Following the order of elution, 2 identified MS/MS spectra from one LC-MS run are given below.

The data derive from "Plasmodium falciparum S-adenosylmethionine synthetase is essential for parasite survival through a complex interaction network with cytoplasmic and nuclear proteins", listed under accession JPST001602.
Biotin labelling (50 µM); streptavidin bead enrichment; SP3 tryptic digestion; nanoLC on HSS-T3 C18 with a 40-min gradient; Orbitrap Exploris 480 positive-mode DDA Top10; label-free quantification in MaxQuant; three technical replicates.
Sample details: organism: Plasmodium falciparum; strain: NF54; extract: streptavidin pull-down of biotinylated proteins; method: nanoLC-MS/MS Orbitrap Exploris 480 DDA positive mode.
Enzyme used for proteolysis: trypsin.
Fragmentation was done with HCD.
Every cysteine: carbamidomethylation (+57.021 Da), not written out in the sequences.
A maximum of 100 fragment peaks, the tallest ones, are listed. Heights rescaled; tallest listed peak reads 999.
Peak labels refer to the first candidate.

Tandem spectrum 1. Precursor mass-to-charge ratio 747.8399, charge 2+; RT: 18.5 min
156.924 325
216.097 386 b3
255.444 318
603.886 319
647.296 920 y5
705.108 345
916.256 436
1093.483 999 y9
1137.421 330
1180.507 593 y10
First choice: TGGVSPYADPNTCR [0.90]
Modified residues: only the fixed ones
Formula: C61H95N19O23S
Theoretical neutral mass: 1493.6569 Da
Bond coverage: 4 of 13
Precursor neutral mass: 1493.665 Da

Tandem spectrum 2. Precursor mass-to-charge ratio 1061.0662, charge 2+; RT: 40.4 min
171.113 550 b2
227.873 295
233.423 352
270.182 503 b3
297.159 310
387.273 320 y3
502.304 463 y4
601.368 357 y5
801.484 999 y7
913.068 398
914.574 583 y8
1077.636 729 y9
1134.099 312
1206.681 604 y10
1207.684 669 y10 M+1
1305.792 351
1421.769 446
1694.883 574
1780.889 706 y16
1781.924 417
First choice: VAVASGSEDVEYITVVDVLR [0.99]
Modified residues: none
Formula: C93H153N23O33
Theoretical neutral mass: 2120.1001 Da
Bond coverage: 10 of 19
Precursor neutral mass: 2120.118 Da